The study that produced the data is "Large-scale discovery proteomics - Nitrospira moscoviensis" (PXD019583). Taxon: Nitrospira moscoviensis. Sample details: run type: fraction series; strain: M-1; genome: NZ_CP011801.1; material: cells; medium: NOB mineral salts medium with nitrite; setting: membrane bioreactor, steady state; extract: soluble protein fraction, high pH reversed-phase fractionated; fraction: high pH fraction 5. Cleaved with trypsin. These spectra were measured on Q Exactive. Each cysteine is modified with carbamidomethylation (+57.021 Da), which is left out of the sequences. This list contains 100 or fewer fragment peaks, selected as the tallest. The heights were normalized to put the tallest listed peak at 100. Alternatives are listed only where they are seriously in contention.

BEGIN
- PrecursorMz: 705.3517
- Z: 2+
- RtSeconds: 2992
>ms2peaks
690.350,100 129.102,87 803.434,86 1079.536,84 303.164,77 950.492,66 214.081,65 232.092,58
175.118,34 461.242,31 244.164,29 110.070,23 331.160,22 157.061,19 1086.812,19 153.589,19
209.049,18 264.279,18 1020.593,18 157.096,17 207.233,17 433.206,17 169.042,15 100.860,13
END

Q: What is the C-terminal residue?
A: R (arginine).

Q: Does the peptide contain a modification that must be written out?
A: The answer is no.

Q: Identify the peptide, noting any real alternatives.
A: SSGVEFITQASQR
P(correct): 99%
Lower-ranked matches: none in contention

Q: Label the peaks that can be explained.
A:
129.102  GV-28 internal
157.061  b_2-18
157.096  GV internal
175.118  y_1
214.081  b_3-18
232.092  b_3
303.164  a_4
331.160  b_4
433.206  GVEF internal
461.242  y_4
690.350  y_6
803.434  y_7
950.492  y_8
1079.536  y_9

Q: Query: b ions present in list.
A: b3 and b4.